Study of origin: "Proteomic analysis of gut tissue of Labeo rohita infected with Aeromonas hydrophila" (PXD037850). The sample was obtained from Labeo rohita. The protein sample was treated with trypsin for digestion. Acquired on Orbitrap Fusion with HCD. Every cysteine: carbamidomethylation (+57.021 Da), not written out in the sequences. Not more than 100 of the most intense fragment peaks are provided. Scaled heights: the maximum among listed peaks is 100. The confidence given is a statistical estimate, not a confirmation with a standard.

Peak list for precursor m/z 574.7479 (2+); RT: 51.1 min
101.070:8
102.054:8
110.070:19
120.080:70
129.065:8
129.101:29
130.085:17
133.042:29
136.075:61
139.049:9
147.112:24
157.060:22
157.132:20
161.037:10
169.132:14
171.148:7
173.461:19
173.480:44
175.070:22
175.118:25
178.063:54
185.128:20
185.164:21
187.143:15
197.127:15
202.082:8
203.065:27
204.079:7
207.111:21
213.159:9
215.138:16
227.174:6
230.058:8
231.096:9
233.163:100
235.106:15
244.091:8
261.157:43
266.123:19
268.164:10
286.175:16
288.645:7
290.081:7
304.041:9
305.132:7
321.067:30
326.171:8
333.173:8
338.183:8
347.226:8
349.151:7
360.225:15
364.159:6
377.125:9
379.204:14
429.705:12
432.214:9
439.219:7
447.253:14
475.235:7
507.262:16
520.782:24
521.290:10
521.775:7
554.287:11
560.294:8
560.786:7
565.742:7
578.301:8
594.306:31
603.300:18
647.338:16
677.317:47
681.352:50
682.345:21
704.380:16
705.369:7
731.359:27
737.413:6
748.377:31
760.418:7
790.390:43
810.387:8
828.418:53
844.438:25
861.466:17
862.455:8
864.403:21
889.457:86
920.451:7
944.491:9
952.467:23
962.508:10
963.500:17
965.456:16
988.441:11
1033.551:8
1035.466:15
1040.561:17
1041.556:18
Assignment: CCFSFSNVK
Assignment confidence: 99%
PTMs: only the fixed ones | Molecular formula: C49H73N13O15S2 | Matched intensity: 18% | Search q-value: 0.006 | Precursor neutral mass: 1147.481 Da | Order taken from the database: S4-F5, N7-V8
Peaks accounted for: imm(F) 120.08, y1-H2O 129.10, y1-NH3 130.09, a1 133.04, y1 147.11, b2 321.07, y3 360.23, y4 447.25, prec-H2O^2 565.74, y6 681.35, y7 828.42, y8 988.44
Likely interfering peptide: IATLASSLEGGK/2 at m/z 573.82, with b2 185.13, b3 286.18, y8 748.38, y9 861.47, y10 962.51, y11 1033.55